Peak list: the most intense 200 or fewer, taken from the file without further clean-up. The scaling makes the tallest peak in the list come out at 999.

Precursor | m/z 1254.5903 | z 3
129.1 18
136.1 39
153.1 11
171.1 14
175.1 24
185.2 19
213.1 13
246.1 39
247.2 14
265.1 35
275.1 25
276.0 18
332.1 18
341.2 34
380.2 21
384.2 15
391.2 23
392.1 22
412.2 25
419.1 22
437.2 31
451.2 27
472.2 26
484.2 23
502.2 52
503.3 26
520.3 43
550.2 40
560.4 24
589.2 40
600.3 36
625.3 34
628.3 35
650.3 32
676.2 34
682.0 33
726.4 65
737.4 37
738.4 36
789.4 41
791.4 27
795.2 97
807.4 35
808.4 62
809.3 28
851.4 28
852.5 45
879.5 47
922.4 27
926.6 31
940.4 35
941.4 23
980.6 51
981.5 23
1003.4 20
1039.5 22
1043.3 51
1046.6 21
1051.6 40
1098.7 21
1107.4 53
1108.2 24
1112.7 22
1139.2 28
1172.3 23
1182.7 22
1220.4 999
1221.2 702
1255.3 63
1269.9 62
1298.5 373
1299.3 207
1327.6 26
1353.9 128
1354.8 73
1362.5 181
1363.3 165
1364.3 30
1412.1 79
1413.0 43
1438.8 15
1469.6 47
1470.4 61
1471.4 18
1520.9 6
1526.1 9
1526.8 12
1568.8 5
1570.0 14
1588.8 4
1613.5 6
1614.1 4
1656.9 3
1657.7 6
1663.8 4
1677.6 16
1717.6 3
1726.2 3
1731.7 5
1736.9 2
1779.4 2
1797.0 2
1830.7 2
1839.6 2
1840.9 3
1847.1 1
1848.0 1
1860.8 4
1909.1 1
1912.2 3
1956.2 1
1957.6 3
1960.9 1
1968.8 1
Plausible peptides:
1) EYGSTSSIDVQGVPEQSFFDILNEFRSEQPEAR - 99%
Modified residues: none
Calculated monoisotopic mass: 3760.7493 Da
Error: -0.1 ppm
Explained intensity: 44%
Bonds covered: 18 of 32
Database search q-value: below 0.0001
Protein match: Signal-induced proliferation-associated 1-like protein 3 (Sipa1l3, G3X9J0)
Protein positions: 195-227
Order taken from the database: E1-S4, T5-S6, S7-I8, P14-E15, S17-F19, N23-E24, F25-E28, P30-E31
Peak annotations: 175.1 (y1), 246.1 (y2), 472.2 (y4), 600.3 (y5), 560.4 (y9 2+), 682.0 (y11 2+), 795.2 (y13 2+), 852.5 (y14 2+), 1043.3 (y17 2+), 1107.4 (y18 2+), 1220.4 (y20 2+), 1269.9 (y21 2+), 1298.5 (y22 2+), 1469.6 (y25 2+), 437.2 (b4), 625.3 (b6), 940.4 (b9), 1039.5 (b10), 275.1 (b2-H2O), 419.1 (b4-H2O), 807.4 (b8-H2O), 922.4 (b9-H2O), 265.1 (a2), 1362.5 (y23 2+ or y11), 136.1 (immonium Y), 941.4 (b9 isotope)

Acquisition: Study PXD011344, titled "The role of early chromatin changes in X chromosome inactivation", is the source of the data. The sample is from Mus musculus. Sample details: strain: TX1072 female embryonic stem cell line or derived clone; material: embryonic stem cell nuclear extract; extract: anti-FLAG immunoprecipitation, on-bead digest. Enzyme used for proteolysis: trypsin. Acquisition: HCD on Orbitrap Fusion. Fragment m/z values are accurate only to about 0.5.